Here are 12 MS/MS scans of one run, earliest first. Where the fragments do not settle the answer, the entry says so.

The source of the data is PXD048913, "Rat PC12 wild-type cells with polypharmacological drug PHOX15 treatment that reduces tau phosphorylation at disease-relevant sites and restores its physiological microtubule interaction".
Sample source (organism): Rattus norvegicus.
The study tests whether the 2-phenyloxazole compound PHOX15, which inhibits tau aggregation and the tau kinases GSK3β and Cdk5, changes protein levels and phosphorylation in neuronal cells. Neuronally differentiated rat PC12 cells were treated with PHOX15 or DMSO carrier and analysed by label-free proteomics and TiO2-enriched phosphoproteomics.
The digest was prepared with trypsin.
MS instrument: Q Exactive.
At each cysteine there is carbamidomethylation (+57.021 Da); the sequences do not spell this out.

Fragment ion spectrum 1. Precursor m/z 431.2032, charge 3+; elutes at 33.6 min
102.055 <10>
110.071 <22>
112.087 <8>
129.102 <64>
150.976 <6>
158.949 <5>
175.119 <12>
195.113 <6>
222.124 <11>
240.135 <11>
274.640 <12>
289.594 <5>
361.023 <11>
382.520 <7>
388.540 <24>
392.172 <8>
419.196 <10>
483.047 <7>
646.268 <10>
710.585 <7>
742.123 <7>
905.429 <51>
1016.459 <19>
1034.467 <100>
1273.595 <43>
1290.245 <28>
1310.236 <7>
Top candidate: unknown

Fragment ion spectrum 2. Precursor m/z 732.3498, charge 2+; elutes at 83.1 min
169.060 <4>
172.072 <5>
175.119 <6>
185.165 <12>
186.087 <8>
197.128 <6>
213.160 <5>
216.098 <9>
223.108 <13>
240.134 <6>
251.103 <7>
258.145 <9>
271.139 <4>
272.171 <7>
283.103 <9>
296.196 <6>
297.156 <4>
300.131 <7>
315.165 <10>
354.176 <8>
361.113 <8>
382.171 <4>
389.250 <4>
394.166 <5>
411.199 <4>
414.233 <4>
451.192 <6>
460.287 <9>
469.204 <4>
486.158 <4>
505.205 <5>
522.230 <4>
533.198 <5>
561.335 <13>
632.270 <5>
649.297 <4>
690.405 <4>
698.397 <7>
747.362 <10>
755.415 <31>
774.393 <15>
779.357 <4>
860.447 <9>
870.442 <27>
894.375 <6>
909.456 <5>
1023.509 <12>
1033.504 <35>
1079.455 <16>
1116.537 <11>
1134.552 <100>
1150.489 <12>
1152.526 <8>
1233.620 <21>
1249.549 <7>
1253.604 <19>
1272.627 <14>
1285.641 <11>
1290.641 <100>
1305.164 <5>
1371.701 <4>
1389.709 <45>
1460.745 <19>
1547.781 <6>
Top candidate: ITVAGQDCAFEPR (fairly high)
Modifications: only the fixed ones; Formula: C62H98N18O21S; Calculated mass: 1462.6875 Da; Precursor error: -1.6 ppm; Source protein: Plexin-B2 (Plxnb2, A6K7K6); Order not fixed by the main ion series: I1-T2, G5-Q6, C8-E11
Peak identities:
y1 +R 175.119
y2 +P 272.171
y6 779.357
y7 +D 894.375
y9 +GQ 1079.455
y10 +A 1150.489
y11 +V 1249.549
b2-H2O 197.128
b3-H2O 296.196

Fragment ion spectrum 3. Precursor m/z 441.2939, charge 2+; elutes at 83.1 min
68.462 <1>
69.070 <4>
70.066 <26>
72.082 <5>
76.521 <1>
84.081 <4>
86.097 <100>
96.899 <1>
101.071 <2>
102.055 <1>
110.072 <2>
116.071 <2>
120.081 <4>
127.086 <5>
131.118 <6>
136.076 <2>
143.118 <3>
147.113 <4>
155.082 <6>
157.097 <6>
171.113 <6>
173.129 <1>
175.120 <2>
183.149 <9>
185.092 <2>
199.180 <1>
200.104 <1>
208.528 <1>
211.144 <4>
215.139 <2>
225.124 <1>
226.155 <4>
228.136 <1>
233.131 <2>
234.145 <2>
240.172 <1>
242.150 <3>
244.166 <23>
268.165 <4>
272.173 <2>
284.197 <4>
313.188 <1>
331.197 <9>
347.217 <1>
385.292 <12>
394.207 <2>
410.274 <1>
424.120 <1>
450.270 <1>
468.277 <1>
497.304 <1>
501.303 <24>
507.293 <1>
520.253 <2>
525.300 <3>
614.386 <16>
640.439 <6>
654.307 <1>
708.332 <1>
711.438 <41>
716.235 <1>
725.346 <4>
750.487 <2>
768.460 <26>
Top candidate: QLAILVPK (medium)
Peak identities:
y1 +K 147.113
y2 +P 244.166
y6 640.439
b2 +QL 242.150
b3 +A 313.188
y2-H2O 226.155
b2-NH3 225.124
a1 101.071
immonium P 70.066
immonium V 72.082
immonium K-NH3 84.081
immonium L/I 86.097

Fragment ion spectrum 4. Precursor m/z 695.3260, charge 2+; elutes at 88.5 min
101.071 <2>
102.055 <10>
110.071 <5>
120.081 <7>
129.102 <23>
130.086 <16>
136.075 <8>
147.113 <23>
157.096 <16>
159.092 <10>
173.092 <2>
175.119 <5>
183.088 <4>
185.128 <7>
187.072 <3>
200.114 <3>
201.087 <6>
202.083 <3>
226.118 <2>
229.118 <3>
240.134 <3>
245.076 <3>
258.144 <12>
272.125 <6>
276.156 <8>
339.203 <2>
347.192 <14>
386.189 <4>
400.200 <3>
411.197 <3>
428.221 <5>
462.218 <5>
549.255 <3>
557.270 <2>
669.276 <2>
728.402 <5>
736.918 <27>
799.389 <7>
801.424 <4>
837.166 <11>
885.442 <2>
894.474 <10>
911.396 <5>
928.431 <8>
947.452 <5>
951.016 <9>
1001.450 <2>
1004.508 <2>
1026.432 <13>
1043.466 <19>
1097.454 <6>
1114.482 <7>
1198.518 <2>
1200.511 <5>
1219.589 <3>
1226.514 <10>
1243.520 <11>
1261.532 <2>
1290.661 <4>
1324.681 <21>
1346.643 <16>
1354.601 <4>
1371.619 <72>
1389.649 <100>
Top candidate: not identified

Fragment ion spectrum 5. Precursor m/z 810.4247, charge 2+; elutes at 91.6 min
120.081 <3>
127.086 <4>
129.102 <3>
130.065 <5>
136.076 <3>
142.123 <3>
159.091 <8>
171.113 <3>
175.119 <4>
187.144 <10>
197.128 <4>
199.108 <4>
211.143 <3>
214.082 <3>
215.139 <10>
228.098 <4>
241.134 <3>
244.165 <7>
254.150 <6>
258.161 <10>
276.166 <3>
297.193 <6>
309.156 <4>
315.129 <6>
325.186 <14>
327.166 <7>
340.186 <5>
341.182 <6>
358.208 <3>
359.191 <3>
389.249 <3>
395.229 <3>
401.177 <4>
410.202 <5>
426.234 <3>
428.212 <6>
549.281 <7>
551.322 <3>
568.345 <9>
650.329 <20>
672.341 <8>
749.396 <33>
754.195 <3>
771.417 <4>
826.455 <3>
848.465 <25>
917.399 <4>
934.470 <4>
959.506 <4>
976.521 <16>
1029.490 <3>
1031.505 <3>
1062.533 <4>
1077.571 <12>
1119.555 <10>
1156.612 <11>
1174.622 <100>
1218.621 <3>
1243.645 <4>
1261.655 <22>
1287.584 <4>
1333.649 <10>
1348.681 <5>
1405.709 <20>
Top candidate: LTGSSPTQVVTCLTR (high)
Modifications: only the fixed ones; Formula: C67H118N20O24S; Calculated mass: 1618.8349 Da; Precursor error: -0.0 ppm; Source protein: Nischarin (Nisch, Q4G017); Order not fixed by the main ion series: L1-T2
Peak identities:
y1 +R 175.119
y2 +T 276.166
y3 +L 389.249
y4 +C 549.281
y5 +T 650.329
y6 +V 749.396
y7 +V 848.465
y8 +Q 976.521
y9 +T 1077.571
y10 +P 1174.622
y11 +S 1261.655
y12 +S 1348.681
y13 +G 1405.709
b2 +LT 215.139
b4 +GS 359.191
y10-H2O 1156.612
y11-H2O 1243.645
b2-H2O 197.128
b3-H2O 254.150
b4-H2O 341.182
b5-H2O 428.212
a2 187.144
a3 244.165
int PT-CO 171.113
int PT 199.108
int PTQ-H2O 309.156
int PTQ 327.166
int PTQV 426.234
Apparently also in the isolation window: WVDVGGAYVGPTQNR/2 at m/z 809.90, with y6 672.341, y8 934.470, y10 1062.533, y11 1119.555, y12 1218.621, y13 1333.649

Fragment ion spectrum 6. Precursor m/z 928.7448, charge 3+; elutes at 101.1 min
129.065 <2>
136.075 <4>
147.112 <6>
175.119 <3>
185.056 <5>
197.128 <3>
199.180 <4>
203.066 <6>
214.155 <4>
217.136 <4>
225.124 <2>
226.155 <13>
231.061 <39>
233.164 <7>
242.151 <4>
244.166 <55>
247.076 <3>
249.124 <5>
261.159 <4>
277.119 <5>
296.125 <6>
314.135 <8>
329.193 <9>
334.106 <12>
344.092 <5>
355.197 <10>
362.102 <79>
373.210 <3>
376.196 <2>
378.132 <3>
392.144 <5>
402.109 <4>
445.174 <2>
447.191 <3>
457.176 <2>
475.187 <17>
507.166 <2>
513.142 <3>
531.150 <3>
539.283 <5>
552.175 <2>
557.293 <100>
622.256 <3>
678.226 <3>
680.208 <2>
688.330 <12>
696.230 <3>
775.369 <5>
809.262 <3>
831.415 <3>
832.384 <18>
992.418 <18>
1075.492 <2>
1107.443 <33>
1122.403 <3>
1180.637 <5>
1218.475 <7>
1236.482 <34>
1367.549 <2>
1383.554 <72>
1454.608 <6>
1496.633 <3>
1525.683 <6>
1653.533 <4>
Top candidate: QLDQCEMILQASEYEDMENKPGR (fairly high)
Modifications: only the fixed ones; Formula: C114H182N32O43S3; Calculated mass: 2783.2201 Da; Precursor error: -2.7 ppm; Source protein: 5'-deoxynucleotidase HDDC2 (Hddc2, A0ABK0L4Q4); Order not fixed by the main ion series: Q1-L2, D3-Q10, S12-Y14, E15-D16, M17-K20, P21-G22
Peak identities:
y1 +R 175.119
y3 +PG 329.193
y7 831.415
y9 +ED 1075.492
y12 +SEY 1454.608
y13 +A 1525.683
b2 +QL 242.151
b2-NH3 225.124
a2 214.155
immonium Y 136.075
Apparently also in the isolation window: DDMIFEDCGSMPSEPK/2 at m/z 929.37, with y1 147.112, b2 231.061, y2 244.166, b3 362.102, y3 373.210, b4 475.187, y5 557.293, b5 622.256, y6 688.330, y7 775.369, y8 832.384, y9 992.418, y10 1107.443, y11 1236.482, y12 1383.554, y13 1496.633

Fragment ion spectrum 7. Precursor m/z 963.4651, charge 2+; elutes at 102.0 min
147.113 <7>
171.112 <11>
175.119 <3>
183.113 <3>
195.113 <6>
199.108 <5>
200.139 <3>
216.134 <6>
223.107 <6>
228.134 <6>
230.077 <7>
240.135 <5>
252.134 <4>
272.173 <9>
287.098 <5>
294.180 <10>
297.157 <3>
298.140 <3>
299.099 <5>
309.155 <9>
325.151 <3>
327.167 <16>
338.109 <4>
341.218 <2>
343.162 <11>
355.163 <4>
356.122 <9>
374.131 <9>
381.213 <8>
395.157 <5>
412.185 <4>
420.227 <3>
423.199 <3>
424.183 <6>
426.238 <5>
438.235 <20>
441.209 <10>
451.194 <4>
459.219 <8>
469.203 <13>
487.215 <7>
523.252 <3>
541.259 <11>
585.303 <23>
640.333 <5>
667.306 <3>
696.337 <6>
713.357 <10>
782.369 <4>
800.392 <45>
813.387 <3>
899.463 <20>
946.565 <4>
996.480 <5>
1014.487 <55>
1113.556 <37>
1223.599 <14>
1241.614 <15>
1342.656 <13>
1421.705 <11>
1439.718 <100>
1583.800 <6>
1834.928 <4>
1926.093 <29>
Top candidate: LGGDGSPTQVDVSQFGSFK (high)
Modifications: none; Formula: C84H128N22O30; Calculated mass: 1924.9167 Da; Precursor error: -0.5 ppm; Source protein: Microtubule-associated protein 1B (Map1b, P15205); Order not fixed by the main ion series: L1-G2, G5-S6
Peak identities:
y1 +K 147.113
y2 +F 294.180
y3 +S 381.213
y4 +G 438.235
y5 +F 585.303
y6 +Q 713.357
y7 +S 800.392
y8 +V 899.463
y9 +D 1014.487
y10 +V 1113.556
y11 +Q 1241.614
y12 +T 1342.656
y13 +P 1439.718
b2 +LG 171.112
b3 +G 228.134
b4 +D 343.162
b6 +GS 487.215
y4-H2O 420.227
y6-NH3 696.337
y9-H2O 996.480
y11-H2O 1223.599
y13-H2O 1421.705
b4-H2O 325.151
b6-H2O 469.203
b8-H2O 667.306
a3 200.139
a6 459.219
int PT 199.108
int GGD 230.077
int GGDG 287.098
int PTQ-H2O 309.155
int PTQ 327.167
int PTQVD 541.259
int PTQVDV 640.333

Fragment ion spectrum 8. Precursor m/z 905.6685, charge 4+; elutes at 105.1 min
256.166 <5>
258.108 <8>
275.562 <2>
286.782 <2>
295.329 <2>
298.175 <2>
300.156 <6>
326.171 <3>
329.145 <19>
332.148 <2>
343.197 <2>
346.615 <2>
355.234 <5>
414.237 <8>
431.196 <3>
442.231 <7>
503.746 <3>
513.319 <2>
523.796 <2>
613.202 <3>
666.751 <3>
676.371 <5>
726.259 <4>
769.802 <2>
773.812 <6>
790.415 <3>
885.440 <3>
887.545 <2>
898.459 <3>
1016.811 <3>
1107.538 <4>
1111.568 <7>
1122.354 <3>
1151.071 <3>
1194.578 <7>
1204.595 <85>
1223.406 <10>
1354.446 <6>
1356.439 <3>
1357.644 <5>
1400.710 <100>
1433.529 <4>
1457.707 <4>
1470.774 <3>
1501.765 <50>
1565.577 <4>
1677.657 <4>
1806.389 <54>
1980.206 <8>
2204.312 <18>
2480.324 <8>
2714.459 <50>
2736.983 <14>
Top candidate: AAADLMTYCDAHACEDPLITPVPTSENPFREK (fairly high)
Modifications: only the fixed ones; Formula: C155H239N41O53S3; Calculated mass: 3618.6429 Da; Precursor error: +0.5 ppm; Source protein: Guanine nucleotide-binding protein subunit gamma (Gng3, A6HZV1); Order not fixed by the main ion series: A1-D4, M6-I19, P21-V22, S25-E26, P28-K32
Peak identities:
y5 676.371
y6 +N 790.415
y8²⁺ +SE 503.746
y9 +T 1107.538
y10 +P 1204.595
y12 +PV 1400.710
y13 +T 1501.765
b4 329.145
b5 +L 442.231
int AAD 258.108
int TPV 298.175
int ADL 300.156
int DPL 326.171
int ADLM 431.196

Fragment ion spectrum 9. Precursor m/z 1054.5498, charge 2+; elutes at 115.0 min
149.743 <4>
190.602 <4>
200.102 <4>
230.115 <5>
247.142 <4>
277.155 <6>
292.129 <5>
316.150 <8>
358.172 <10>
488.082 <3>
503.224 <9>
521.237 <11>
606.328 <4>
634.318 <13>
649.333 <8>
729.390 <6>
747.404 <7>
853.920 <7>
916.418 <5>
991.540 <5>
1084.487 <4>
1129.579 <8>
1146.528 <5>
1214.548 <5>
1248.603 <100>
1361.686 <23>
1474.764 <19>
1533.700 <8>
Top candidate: TGAQYILLPCASALCGVSVK (fairly high)
Modifications: only the fixed ones; Formula: C92H154N24O28S2; Calculated mass: 2107.0806 Da; Precursor error: +2.1 ppm; Order not fixed by the main ion series: T1-A3, P9-C10, A11-L14, C15-K20
Peak identities:
y6 649.333
y10 991.540
y12 +PC 1248.603
y13 +L 1361.686
y14 +L 1474.764
b3 +TGA 230.115
b4 +Q 358.172
b5 +Y 521.237
b6 +I 634.318
b7 +L 747.404
b5-H2O 503.224
b7-H2O 729.390
a6 606.328
int AQ 200.102
int YI 277.155
int QY 292.129

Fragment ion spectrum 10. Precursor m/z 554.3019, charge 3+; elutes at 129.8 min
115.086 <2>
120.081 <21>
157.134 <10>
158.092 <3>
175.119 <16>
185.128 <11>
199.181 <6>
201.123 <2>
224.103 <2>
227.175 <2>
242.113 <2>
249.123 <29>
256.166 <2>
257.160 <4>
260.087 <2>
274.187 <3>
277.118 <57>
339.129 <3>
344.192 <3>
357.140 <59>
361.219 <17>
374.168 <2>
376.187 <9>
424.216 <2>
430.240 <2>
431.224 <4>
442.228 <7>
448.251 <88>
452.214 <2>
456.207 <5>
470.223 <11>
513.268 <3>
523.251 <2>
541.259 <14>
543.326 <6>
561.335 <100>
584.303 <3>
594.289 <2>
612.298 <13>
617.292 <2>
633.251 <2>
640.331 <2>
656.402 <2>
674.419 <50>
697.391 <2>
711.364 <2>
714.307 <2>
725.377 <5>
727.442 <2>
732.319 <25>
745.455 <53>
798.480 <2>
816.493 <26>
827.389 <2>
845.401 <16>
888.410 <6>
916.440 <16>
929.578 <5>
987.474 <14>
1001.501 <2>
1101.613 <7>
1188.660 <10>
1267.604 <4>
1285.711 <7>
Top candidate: FEVPSGDLAALLSSVR (high)
Modifications: none; Formula: C74H121N19O24; Calculated mass: 1659.8832 Da; Precursor error: +0.4 ppm; Source protein: Tyrosine 3-monooxygenase (Th, P04177); Order not fixed by the main ion series: F1-E2, S5-G6
Peak identities:
y1 +R 175.119
y2 +V 274.187
y3 +S 361.219
y4 +S 448.251
y5 +L 561.335
y6 +L 674.419
y7 +A 745.455
y8 +A 816.493
y9 +L 929.578
y12 +SGD 1188.660
y13 +P 1285.711
b2 +FE 277.118
b3 +V 376.187
b6 +PSG 617.292
b7 +D 732.319
b8 +L 845.401
b9 +A 916.440
b10 +A 987.474
y1-NH3 158.092
y2-NH3 257.160
y3-NH3 344.192
y4-H2O 430.240
y4-NH3 431.224
y5-H2O 543.326
y6-H2O 656.402
y7-H2O 727.442
y8-H2O 798.480
b7-H2O 714.307
b8-H2O 827.389
a2 249.123
int LA-CO 157.134
int LA 185.128
int LL-CO 199.181
int LS 201.123
int PSG-H2O 224.103
int LL 227.175
int PSG 242.113
int LAA 256.166
int SGD 260.087
int PSGD 357.140
int PSGDL 470.223
int PSGDLA 541.259
immonium F 120.081

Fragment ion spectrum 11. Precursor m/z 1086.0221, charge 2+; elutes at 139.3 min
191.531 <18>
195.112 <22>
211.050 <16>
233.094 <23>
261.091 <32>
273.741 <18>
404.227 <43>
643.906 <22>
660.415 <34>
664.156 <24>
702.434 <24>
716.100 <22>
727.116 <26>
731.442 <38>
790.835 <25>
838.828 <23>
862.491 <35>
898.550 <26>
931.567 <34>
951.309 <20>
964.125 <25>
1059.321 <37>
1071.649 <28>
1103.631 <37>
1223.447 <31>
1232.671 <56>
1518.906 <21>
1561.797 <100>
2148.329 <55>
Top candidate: EMYSVEEAEQLMTLISAAR (fairly high)
Modifications: none; Formula: C92H151N23O33S2; Calculated mass: 2170.0286 Da; Precursor error: +0.5 ppm; Source protein: Protein O-GlcNAcase (Oga, Q8VIJ5); Order not fixed by the main ion series: E1-M2, Y3-V5, E6-A8, Q10-L11, T13-I15, S16-R19
Peak identities:
y4 404.227
y7 +TLI 731.442
y8 +M 862.491
y10 +QL 1103.631
y11 +E 1232.671
y14 +EEA 1561.797
b2 +EM 261.091
a2 233.094

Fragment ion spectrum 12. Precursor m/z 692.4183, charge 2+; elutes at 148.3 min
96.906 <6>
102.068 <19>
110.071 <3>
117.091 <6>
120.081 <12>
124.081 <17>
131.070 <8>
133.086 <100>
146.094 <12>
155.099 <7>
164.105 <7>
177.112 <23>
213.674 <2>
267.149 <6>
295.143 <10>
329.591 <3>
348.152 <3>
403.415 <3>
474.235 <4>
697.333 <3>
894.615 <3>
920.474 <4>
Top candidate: not identified